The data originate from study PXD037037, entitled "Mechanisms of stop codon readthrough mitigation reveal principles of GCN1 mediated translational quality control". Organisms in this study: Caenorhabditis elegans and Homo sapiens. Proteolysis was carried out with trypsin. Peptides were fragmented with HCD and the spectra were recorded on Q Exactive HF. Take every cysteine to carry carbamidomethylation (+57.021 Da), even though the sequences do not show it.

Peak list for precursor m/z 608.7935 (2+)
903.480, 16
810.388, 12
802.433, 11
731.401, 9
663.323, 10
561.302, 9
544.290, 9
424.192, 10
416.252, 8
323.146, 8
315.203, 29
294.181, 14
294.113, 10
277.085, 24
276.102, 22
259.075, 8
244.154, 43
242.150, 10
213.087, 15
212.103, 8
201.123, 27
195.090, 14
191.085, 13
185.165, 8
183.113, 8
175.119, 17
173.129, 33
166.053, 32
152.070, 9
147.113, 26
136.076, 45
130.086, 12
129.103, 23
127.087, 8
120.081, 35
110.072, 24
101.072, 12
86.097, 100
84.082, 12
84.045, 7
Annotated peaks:
  86.097 imm. L/I
  120.081 imm. F
  166.053 y1
  277.085 y2-NH3
  110.072 imm. H
  276.102 y2-H2O
  195.090 b2
  810.388 b8
  101.072 imm. Q
  294.113 y2
  663.323 b7
  424.192 b4
  561.302 y5-CH4SO
  323.146 b3
  84.045 imm. Q-NH3
Leading candidate: GHQTPAAFLQM[Oxidation] (confident, 99%)
Chemical formula: C53H81N15O16S; Calculated monoisotopic mass: 1215.5706 Da; Precursor error: +1.5 ppm; Explained intensity: 44%; Backbone bonds with an ion: 7 of 10; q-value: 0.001; From protein: Putative aminopeptidase W07G4.4 (lap-2, Q27245); Residues: 462-472; Taxon: Caenorhabditis elegans; Neutral mass: 1215.572 Da; Peptide ends: one end was not made by the enzyme; Residues the ladder does not order: G1-H2, P5-A7